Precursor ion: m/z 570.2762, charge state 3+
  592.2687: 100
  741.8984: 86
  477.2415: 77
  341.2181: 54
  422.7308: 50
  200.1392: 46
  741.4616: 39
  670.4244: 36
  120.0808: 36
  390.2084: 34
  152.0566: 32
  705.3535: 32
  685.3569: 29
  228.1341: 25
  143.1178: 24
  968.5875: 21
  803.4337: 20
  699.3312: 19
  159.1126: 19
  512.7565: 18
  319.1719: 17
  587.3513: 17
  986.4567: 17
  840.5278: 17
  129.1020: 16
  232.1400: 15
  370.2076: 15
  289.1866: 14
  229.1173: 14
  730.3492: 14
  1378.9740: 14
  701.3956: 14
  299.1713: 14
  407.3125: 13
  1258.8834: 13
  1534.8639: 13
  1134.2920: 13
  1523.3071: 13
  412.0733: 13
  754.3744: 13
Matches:
- TPQSVGEFGTLDSASGR (confidence 90%)
Mods: none
Calculated monoisotopic mass: 1707.8064 Da
Error: +0.2 ppm
Intensity explained: 33%
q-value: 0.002
Protein match: Guanine nucleotide-binding protein subunit beta-like protein (CHLRE_12g495650v5, A0A2K3D224)
Order taken from the database: T1-E7, F8-T10, G16-R17
Matched peaks: 120.0808 imm. F, 232.1400 y2, 299.1713 a3, 319.1719 y3, 390.2084 y4, 477.2415 y5, 592.2687 y6, 699.3312 b7, 705.3535 y7, 986.4567 b10-H2O

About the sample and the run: The sample was sourced from Chlamydomonas reinhardtii. Experimental condition: material: soluble secretome of mating gametes; extract: SDS-PAGE gel slice, tryptic digest. Cleavage enzyme: trypsin. The mass spectrometer was Orbitrap Fusion.